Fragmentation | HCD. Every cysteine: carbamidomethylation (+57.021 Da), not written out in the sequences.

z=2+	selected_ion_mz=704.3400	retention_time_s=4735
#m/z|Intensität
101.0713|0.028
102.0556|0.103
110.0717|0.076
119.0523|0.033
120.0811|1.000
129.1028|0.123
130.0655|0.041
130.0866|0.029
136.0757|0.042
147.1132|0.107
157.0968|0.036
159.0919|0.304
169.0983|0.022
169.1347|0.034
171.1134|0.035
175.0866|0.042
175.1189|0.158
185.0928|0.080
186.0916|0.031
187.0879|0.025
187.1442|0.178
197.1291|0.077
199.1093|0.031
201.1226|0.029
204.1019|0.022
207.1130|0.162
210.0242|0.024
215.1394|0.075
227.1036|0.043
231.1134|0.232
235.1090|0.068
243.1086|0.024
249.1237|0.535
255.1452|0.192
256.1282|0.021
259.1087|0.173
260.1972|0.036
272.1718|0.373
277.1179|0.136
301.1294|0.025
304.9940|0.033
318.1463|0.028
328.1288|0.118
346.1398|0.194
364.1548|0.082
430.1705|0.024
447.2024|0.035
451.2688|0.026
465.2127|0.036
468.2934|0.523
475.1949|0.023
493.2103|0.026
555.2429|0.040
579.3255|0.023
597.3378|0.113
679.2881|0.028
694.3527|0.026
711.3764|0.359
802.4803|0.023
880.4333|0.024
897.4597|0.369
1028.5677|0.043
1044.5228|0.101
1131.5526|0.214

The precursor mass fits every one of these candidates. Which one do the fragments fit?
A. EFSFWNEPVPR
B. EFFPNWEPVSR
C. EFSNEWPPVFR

Chosen: A (EFSFWNEPVPR). How many b and y ions match? 10 for A, 3 for B and 5 for C.

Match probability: 99%
Assigned peaks: 120.0811: F immonium, 249.1237: a(2), 468.2934: y(4), 272.1718: y(2), 897.4597: y(7), 711.3764: y(6), 159.0919: W immonium, 1131.5526: y(9), 346.1398: b(3)-H2O, 255.1452: y(2)-NH3, 259.1087: b(2)-H2O, 207.1130: int FS-CO, 175.1189: y(1), 277.1179: b(2), 597.3378: y(5), 102.0556: a(1), 1044.5228: y(8), 364.1548: b(3), 197.1291: int PV, 235.1090: int FS, 227.1036: int EP, 169.1347: int PV-CO, 199.1093: int EP-CO, 679.2881: b(5)-H2O, 493.2103: b(4)-H2O, 694.3527: y(6)-NH3, 451.2688: y(4)-NH3, 301.1294: int WN, 880.4333: y(7)-NH3, 430.1705: int WNE, 579.3255: y(5)-H2O